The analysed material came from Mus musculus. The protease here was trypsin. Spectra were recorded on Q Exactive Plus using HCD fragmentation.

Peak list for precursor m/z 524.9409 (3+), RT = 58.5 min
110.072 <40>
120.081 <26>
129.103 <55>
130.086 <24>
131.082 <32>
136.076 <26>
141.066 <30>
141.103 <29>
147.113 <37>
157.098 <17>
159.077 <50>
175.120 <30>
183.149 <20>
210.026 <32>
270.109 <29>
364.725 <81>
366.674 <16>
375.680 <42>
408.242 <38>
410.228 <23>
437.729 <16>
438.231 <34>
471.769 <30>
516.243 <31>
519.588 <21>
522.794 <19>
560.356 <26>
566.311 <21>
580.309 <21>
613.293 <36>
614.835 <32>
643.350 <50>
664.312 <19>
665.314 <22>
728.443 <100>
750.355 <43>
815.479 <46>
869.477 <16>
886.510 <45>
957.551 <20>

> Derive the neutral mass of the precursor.
First m/z − 1.00728, then × 3: 1571.801 Da.

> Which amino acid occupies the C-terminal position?
It is arginine (R).

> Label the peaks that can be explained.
{"y7": 728.443, "y7(2+)": 364.725, "b2": 159.077, "y14(2+)": 643.350, "y8": 815.479, "y9": 886.510, "y8(2+)": 408.242, "y13(2+)": 614.835, "a2": 131.082, "b2-H2O": 141.066, "y1": 175.120, "b3-H2O": 270.109, "y5": 560.356, "y12(2+)": 566.311, "y10": 957.551, "y11(2+)": 522.794}

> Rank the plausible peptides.
ASEGPSSAASPAGTVKR - 0.99

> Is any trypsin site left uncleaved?
The missed-cleavage count is 1, with no cut after K16.

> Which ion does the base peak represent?
Ion y7 is the peak at m/z 728.443: the last 7 residues (PAGTVKR), charge 1+.